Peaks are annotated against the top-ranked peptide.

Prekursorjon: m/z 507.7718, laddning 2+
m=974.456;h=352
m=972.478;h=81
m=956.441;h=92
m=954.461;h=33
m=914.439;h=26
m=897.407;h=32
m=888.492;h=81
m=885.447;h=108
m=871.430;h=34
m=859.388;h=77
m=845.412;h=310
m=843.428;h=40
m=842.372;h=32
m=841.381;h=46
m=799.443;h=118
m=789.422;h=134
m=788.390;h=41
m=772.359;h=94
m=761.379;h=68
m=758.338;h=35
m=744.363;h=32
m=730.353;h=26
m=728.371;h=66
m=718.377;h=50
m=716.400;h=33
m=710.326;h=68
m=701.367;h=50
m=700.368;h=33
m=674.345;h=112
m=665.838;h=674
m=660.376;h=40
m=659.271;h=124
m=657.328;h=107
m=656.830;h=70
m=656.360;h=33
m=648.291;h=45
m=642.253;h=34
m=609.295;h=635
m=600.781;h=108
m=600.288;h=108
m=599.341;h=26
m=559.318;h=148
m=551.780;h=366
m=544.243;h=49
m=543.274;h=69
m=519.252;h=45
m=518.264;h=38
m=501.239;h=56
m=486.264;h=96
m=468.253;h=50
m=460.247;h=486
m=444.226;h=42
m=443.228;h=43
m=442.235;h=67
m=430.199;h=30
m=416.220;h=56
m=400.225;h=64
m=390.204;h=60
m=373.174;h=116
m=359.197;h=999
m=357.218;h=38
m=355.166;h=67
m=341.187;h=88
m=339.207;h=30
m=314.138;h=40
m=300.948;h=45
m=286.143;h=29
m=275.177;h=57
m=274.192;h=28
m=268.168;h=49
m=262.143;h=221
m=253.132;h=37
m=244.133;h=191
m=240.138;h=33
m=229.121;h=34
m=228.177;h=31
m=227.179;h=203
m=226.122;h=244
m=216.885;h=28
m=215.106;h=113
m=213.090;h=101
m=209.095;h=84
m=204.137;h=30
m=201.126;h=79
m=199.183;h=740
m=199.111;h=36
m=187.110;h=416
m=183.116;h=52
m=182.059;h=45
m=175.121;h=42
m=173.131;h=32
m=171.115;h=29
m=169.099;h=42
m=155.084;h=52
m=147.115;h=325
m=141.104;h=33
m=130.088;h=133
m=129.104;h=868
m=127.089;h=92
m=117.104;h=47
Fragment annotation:
y1: 147.12
y2: 275.18
y3: 390.20
y6: 660.38
y7: 789.42
b2: 155.08
b3: 226.12
b4: 355.17
y1-H2O: 129.10
y1-NH3: 130.09
y3-NH3: 373.17
y4-H2O: 443.23
y8-NH3: 843.43
a2: 127.09
Potential peptides: {"T(-18.01)AAEKAADQK": "low, 40%"}

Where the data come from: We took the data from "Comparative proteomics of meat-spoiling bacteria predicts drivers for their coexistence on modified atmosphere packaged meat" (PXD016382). Experimental condition: material: bacterial cells; medium: meat simulation medium; time: exponential growth phase. The digestion used trypsin. Spectra were recorded on Q Exactive HF-X using HCD fragmentation.